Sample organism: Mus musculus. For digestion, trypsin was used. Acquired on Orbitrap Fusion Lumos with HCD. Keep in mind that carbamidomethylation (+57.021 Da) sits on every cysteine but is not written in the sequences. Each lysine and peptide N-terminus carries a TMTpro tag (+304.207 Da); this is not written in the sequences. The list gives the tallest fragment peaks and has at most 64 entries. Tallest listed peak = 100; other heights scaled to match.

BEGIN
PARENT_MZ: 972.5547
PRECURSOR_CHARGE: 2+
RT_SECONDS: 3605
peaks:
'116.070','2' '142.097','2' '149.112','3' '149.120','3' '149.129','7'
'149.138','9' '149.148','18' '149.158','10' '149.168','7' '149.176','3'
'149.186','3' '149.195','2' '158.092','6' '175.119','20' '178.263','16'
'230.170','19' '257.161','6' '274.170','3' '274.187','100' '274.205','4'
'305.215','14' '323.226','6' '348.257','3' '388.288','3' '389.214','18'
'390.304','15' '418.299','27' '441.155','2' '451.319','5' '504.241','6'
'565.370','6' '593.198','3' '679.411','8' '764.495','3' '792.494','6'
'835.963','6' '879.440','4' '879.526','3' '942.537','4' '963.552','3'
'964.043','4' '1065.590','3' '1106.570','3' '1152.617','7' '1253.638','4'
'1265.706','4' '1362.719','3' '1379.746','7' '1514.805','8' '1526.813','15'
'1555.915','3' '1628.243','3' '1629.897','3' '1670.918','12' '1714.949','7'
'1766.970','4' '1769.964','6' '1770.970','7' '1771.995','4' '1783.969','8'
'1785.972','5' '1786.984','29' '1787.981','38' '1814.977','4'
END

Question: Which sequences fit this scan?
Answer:
* LFNLSKEDDVR (prob. 0.99)

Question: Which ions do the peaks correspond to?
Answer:
y(1)-NH3 158.092
y(1) 175.119
y(2)-NH3 257.161
y(2) 274.187
tag ion 305.215
y(3) 389.214
a(1) 390.304
b(1) 418.299
y(4) 504.241
b(2) 565.370
b(3) 679.411
a(4) 764.495
b(4) 792.494
b(9)²⁺ 835.963
b(5) 879.526
p-H2O²⁺ 963.552
p-NH3²⁺ 964.043
y(6) 1065.590
y(7) 1152.617
y(8) 1265.706
y(9)-NH3 1362.719
y(9) 1379.746
y(10) 1526.813
b(9) 1670.918

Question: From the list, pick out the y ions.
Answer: y1, y2, y3, y4, y6, y7, y8, y9 and y10.

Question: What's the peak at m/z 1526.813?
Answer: You are looking at y(10) at m/z 1526.813, which corresponds to the last 10 residues (FNLSKEDDVR), charge 1+.

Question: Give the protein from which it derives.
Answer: Small ribosomal subunit protein eS6 (Rps6, P62754), residues 144 to 154.

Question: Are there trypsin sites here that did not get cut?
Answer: Missed cleavage count: 1; located after K6.